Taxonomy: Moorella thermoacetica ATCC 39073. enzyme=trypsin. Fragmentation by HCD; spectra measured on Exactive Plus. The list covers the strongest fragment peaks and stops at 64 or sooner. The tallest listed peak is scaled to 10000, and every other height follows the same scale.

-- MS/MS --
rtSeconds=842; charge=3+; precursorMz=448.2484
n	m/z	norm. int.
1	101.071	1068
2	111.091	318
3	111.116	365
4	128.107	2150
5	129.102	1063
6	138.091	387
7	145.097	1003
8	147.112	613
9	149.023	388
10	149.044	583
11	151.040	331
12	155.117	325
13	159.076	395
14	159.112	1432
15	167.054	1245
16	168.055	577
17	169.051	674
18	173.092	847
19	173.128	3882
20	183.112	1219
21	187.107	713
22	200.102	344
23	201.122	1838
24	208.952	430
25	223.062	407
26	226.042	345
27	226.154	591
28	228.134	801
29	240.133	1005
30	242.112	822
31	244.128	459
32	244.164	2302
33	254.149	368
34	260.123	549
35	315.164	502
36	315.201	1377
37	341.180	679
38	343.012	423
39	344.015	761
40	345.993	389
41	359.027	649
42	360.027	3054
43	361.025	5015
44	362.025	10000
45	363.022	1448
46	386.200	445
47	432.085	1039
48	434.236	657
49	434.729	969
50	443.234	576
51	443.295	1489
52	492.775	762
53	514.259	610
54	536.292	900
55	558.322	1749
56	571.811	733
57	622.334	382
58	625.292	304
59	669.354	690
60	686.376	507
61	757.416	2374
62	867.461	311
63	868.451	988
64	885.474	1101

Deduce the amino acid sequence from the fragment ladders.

The precursor appears at m/z 448.2484 with charge 3+; its neutral mass is 1341.723 Da.

y series from the C-terminal end, starting value H2O + H+ (19.018):
y1 147.112: +128.094 = K
y2 244.164: +97.052 = P
y3 315.201: +71.037 = A
y4 443.295: +128.094 = K
y5 558.322: +115.027 = D
y6 686.376: +128.054 = Q
y7 757.416: +71.040 = A
y8 885.474: +128.058 = Q
The last y ion falls 457.26 short of MH+, which corresponds to unidentified residues

From these steps alone: <457.26>QAQDKAPK.

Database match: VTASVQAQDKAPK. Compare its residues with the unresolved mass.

457.26 = VTASV (calculated 457.254)
Calculated mass 1341.725 Da; observed 1341.723 Da.

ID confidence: 0.99
Fragment ions:
101.071  imm(Q)
129.102  y1-H2O+
147.112  y1+
173.128  a2+
183.112  b2-H2O+
201.122  b2+
226.154  y2-H2O+
242.112  int. TAS-H2O
244.164  y2+
254.149  b3-H2O+
260.123  int. TAS
315.164  int. SVQ
315.201  y3+
341.180  b4-H2O+
386.200  int. ASVQ
434.236  y8-H2O++
434.729  y8-NH3++
443.295  y4+
492.775  y9++
536.292  y10++
558.322  y5+
571.811  y11++
622.334  y12++
669.354  y6-NH3+
686.376  y6+
757.416  y7+
867.461  y8-H2O+
868.451  y8-NH3+
885.474  y8+